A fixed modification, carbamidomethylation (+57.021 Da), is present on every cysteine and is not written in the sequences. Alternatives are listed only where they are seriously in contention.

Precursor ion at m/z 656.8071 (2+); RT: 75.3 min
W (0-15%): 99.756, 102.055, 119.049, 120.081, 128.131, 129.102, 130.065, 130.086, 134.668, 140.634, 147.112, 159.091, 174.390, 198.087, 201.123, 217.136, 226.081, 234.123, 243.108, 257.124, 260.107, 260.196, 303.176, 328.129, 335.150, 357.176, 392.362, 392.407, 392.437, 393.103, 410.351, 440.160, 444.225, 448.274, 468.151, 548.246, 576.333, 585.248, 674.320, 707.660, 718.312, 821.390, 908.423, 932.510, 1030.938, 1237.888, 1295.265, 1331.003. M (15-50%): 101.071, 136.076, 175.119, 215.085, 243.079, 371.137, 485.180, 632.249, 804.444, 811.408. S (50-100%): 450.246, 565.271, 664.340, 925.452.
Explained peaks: {"y1": 175.12, "y2": 303.18, "y3": 450.25, "y4": 565.27, "y5": 664.34, "y6": 811.41, "y7": 925.45, "b2": 260.11, "y4-17": 548.25, "y7-17": 908.42, "b3-17": 371.14, "b4-17": 485.18, "b5-17": 632.25, "internal QN": 243.11, "Q immonium": 101.07, "F immonium": 120.08}
Candidates:
1. CVQNFVDFQR, probability 0.99
PTMs: only the fixed ones; Calculated mass: 1311.6030 Da; Precursor mass error: -2.6 ppm; Intensity explained: 62%; Cleavages seen: 8 of 9; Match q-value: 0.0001; Neutral mass: 1311.600 Da; Order not fixed by the main ion series: C1-V2

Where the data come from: Sampled organism(s): Schistosoma mansoni. Experimental condition: material: esophageal fragment of adult worm; time: adult, 45 days after mouse infection. Proteins were cut into peptides with trypsin. Acquired on Q Exactive HF.